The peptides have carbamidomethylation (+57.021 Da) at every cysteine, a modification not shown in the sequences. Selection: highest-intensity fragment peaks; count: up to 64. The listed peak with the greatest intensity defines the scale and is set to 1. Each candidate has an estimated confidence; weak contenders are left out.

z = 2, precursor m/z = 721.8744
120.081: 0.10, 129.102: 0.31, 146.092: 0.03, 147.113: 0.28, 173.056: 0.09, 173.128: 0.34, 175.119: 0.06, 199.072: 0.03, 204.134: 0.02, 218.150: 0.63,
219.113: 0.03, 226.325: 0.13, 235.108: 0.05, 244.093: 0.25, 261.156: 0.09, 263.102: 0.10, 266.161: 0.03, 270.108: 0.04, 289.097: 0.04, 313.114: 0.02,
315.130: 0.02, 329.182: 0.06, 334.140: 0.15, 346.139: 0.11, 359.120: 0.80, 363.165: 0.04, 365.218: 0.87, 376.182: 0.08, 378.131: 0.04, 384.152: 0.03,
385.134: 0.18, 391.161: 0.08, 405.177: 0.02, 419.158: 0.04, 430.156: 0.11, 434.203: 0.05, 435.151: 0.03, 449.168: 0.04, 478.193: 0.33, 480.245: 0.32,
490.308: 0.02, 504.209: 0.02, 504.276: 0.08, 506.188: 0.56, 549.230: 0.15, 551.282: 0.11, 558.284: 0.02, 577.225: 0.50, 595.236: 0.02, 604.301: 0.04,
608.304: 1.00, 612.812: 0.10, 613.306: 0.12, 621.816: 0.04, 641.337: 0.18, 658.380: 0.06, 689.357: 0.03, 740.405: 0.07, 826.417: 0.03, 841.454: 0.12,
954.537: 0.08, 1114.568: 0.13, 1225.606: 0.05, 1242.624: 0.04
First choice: NEGFHQLLKDNK (0.90)
Chemical formula: C63H99N19O20; Calculated monoisotopic mass: 1441.7314 Da; Mass error: +2.0 ppm; Share of listed intensity explained: 12%; Backbone bonds with an ion: 5 of 11; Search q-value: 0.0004; Protein: Histone H2A (H2al3, A0ABK0LCY8); Position in protein: 84-95; Species: Rattus norvegicus; Neutral mass: 1441.734 Da
Interpreted peaks:
129.102 → y1-H2O
147.113 → y1
244.093 → b2
120.081 → imm F
261.156 → y2
504.276 → y4
376.182 → y3

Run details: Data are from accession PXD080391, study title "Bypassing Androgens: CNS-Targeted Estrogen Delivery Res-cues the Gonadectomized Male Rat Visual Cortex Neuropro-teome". This sample is of Rattus norvegicus origin. Sample details: strain: Brown Norway; material: visual cortex; treatment: orchiectomy. Digestion protease: trypsin. Acquired on Orbitrap Exploris 480.